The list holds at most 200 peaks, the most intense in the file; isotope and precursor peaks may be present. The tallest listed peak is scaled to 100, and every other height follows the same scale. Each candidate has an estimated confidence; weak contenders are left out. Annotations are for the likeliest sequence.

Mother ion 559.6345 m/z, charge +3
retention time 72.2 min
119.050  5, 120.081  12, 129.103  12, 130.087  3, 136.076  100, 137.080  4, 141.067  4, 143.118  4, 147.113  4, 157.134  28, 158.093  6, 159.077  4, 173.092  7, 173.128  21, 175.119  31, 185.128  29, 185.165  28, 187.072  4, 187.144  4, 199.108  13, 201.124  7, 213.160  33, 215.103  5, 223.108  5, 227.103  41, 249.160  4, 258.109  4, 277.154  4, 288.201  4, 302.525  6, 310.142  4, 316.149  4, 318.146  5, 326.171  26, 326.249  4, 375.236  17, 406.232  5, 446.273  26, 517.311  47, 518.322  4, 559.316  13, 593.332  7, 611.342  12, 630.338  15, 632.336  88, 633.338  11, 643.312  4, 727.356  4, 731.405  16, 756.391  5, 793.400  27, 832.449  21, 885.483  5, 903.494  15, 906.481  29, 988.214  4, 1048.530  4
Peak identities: 175.119 (y1 +R) | 288.201 (y2 +L) | 375.236 (y3 +S) | 446.273 (y4 +A) | 517.311 (y5 +A) | 632.336 (y6 +D) | 731.405 (y7 +V) | 832.449 (y8 +T) | 903.494 (y9 +A) | 185.128 (b2 +LA) | 611.342 (b6) | 158.093 (y1-NH3) | 885.483 (y9-H2O) | 593.332 (b6-H2O) | 756.391 (b7-H2O) | 157.134 (a2) | 141.067 (AS-H2O internal) | 159.077 (AS internal) | 173.092 (AT internal) | 173.128 (TV-CO internal) | 187.072 (DA internal) | 199.108 (TP internal) | 201.124 (TV internal) | 215.103 (VD internal) | 227.103 (PE internal) | 258.109 (DAA internal) | 316.149 (TVD internal) | 326.171 (PEV internal) | 136.076 (Imm-Y) | 137.080 (Imm-Y iso1) | 633.338 (y6 iso1)
Proposed sequence: LATPEVYATVDAASLR
How sure: 0.99
Modified residues: none
Molecular formula: C74H121N19O25
Precursor mass error: +2.1 ppm
Explained intensity: 71%
Observed mass: 1675.882 Da
Residues the ladder does not order: L1-A2, T3-V6

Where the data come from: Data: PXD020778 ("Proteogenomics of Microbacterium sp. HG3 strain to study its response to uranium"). Organism of origin: Microbacterium sp. Sample conditions: strain: HG3. Proteolysis was carried out with trypsin. Data acquired on Q Exactive HF.